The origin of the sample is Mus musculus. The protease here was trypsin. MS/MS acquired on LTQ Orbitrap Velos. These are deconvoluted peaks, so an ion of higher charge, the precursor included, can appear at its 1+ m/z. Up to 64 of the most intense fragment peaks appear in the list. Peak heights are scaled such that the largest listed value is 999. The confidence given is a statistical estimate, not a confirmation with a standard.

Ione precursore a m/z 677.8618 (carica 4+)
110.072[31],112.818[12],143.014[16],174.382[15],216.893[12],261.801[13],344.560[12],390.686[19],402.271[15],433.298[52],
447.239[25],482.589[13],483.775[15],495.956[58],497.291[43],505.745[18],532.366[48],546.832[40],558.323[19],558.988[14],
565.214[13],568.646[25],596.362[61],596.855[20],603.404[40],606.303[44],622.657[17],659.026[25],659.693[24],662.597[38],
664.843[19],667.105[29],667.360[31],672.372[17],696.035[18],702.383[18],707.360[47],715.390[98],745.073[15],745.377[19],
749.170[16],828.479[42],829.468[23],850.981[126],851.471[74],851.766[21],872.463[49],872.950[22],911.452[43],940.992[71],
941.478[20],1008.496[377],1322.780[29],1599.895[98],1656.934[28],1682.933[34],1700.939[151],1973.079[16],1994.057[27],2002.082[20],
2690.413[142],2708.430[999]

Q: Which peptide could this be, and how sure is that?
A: [TMT6plex]-IDQEIHK[TMT6plex]YNTPGFTGC[Propionamide]LSR
Conf.: 0.99
Other possibilities: none

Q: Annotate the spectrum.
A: prec = 2708.430, y9 = 1008.496, b10 = 1700.939, b10 2+ = 850.981, b9 = 1599.895, b4 = 715.390, y14 2+ = 940.992, b8 3+ = 495.956, y13 2+ = 872.463, y6 = 707.360, y5 = 606.303, y8 = 911.452, b5 = 828.479, b10-H2O = 1682.933, Imm-H = 110.072, b7 = 1322.780, y15 = 1994.057, b13 = 2002.082

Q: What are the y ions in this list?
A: y5, y6, y8, y9, y13, y14 and y15.

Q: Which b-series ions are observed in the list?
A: b4, b5, b7, b8, b9, b10 and b13.

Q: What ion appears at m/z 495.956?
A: Assignment for m/z 495.956: b8 3+, i.e. the first 8 residues (IDQEIHKY), charge 3+.